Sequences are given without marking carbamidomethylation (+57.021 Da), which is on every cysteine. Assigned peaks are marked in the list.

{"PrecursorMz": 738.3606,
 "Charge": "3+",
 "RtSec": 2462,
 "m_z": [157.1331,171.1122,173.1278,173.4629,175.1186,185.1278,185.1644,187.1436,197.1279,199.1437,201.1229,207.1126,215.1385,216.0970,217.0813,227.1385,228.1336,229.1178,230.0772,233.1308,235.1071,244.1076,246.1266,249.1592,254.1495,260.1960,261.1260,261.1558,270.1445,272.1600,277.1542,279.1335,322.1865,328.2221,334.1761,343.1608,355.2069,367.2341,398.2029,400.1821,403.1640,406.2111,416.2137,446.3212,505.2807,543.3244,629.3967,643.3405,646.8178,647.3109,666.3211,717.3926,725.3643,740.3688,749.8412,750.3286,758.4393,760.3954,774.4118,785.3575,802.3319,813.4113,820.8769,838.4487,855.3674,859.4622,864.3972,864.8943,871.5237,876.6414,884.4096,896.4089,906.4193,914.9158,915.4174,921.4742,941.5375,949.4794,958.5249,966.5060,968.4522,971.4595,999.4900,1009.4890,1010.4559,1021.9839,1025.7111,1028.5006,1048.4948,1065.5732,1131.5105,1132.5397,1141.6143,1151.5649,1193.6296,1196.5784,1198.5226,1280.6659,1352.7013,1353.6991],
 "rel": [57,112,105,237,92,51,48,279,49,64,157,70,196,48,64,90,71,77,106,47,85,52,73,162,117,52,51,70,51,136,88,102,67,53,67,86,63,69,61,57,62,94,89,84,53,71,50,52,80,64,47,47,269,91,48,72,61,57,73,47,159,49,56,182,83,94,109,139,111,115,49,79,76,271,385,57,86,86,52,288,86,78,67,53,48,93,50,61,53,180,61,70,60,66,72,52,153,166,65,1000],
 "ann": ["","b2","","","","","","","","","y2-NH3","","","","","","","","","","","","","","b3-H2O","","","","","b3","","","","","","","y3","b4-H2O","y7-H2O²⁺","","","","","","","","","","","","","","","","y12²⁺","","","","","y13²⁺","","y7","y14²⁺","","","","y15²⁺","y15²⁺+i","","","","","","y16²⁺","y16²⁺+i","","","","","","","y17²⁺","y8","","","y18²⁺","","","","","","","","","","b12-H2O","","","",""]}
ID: GITITSAATTCHWTLEDHAK
Confidence: 0.99
Competing matches: -
Modifications: only the fixed ones | Elemental formula: C95H149N27O32S | Error: +0.8 ppm | Backbone bonds with an ion: 10 of 19

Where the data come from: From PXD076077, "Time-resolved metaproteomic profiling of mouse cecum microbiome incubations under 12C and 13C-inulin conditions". Enzyme used for proteolysis: trypsin. Instrument and fragmentation method: Orbitrap Fusion, HCD.